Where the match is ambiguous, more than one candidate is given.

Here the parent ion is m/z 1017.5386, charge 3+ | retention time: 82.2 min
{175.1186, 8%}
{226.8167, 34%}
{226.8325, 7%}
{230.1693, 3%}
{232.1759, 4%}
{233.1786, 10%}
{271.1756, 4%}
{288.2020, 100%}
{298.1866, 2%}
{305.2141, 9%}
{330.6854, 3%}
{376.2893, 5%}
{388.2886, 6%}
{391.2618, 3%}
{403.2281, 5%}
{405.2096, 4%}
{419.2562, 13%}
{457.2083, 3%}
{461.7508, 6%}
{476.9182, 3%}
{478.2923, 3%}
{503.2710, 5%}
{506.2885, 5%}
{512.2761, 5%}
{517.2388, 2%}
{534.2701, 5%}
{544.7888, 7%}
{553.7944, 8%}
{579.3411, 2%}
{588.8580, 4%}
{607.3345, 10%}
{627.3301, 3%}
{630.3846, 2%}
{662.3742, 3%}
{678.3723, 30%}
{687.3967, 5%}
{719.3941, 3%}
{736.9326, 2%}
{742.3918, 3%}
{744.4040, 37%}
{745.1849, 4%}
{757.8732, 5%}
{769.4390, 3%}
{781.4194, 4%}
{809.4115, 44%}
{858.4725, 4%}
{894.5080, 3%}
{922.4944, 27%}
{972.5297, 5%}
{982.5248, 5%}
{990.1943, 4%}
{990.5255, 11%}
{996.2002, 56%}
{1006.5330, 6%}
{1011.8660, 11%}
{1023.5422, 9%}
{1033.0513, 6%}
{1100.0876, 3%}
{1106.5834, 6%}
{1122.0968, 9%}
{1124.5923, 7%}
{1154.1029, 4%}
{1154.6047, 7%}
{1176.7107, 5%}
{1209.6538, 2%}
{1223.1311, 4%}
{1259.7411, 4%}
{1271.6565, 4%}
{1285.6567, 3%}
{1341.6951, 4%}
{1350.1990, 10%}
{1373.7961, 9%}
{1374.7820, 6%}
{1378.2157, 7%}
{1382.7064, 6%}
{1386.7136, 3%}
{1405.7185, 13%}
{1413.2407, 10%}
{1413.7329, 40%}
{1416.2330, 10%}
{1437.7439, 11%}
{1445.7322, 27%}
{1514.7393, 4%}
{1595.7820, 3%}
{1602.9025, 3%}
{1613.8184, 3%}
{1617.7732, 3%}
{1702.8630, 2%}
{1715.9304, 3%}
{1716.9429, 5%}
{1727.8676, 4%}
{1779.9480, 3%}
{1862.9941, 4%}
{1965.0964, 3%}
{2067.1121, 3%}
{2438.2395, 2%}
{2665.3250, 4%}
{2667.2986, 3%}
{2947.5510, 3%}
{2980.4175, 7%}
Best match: (+304.21)-NSTAMLTTFNEVNM(+15.99)K(+304.21)PIMDLR
Match probability: 0.99
PTMs: a TMTpro tag on the N-terminus, oxidation on M14 and a TMTpro tag on K15
Formula: C119[13C]14H222N30[15N]4O40S3
Theoretical neutral mass: 3049.5896 Da
Mass error: +1.4 ppm
Explained intensity: 54%
Backbone bonds with an ion: 18 of 20
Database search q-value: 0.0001
Marked peaks:
175.1186 y1
271.1756 y2-17
288.2020 y2
305.2141 intact tag
391.2618 a1
403.2281 y3
419.2562 b1
457.2083 internal-PIMD
478.2923 a2
506.2885 b2
517.2388 y4-17
534.2701 y4
579.3411 a3
588.8580 y7^2+
607.3345 b3
662.3742 y8^2+
678.3723 b4
687.3967 y9-64^2+
719.3941 y9^2+
744.4040 y6
781.4194 a5
809.4115 b5
922.4944 b6
996.2002 p-64^3+
1011.8660 p-17^3+
1023.5422 b7
1106.5834 b8-18
1124.5923 b8
1154.1029 b15^2+
1154.6047 b15^2+ 13C
1176.7107 y7
1259.7411 y8-64
1271.6565 b9
1514.7393 b11
1613.8184 b12
1715.9304 y12-64
1716.9429 y12-64 13C
1727.8676 b13
1779.9480 y12

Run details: Peptides were produced with trypsin as the protease. MS used: Orbitrap Fusion Lumos.